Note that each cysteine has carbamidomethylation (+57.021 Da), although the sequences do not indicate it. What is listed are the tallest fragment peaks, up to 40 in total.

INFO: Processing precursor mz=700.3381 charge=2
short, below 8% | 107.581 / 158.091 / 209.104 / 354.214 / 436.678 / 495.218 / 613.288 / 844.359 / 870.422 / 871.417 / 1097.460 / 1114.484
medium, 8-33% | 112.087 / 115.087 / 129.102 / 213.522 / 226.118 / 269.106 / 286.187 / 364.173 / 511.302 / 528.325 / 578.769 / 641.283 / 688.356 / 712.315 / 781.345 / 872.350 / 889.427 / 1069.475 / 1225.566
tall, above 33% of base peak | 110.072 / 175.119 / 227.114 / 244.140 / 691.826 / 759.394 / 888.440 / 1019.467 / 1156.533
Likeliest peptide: SRHMEACPQKR
P(correct): 0.99
Could also be: none close
Modifications: only the fixed ones; Calculated monoisotopic mass: 1398.6609 Da; Precursor mass error: +0.6 ppm; Explained intensity: 87%; Backbone bonds with an ion: 8 of 10; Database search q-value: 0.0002; Observed mass: 1398.662 Da; Stretches of unproven order: S1-R2, P8-Q9
Peak identities: {"H immonium": 110.072, "R-NH3 immonium": 112.087, "y1-NH3": 158.091, "y1": 175.119, "PQ internal": 226.118, "b2-NH3": 227.114, "b2": 244.140, "HM internal": 269.106, "y2-NH3": 286.187, "PQK internal": 354.214, "b3-NH3": 364.173, "b7²⁺": 436.678, "b4-NH3": 495.218, "y4-NH3": 511.302, "y4": 528.325, "y9²⁺": 578.769, "b10²⁺": 613.288, "b5": 641.283, "y5": 688.356, "precursor-NH3²⁺": 691.826, "b6": 712.315, "y6": 759.394, "a7": 844.359, "y7-H2O": 870.422, "y7-NH3": 871.417, "b7": 872.350, "y7": 888.440, "y8": 1019.467, "b9": 1097.460, "y9": 1156.533, "b10": 1225.566}

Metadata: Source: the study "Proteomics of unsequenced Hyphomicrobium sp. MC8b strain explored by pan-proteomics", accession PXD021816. The material is from Hyphomicrobium sp. MC8b. Sample conditions: strain: MC8b; material: cells; medium: mineral minimal medium; time: exponential phase; genome: PRJEB40967. The proteins underwent trypsin digestion. Mass spectrometer: Q Exactive HF.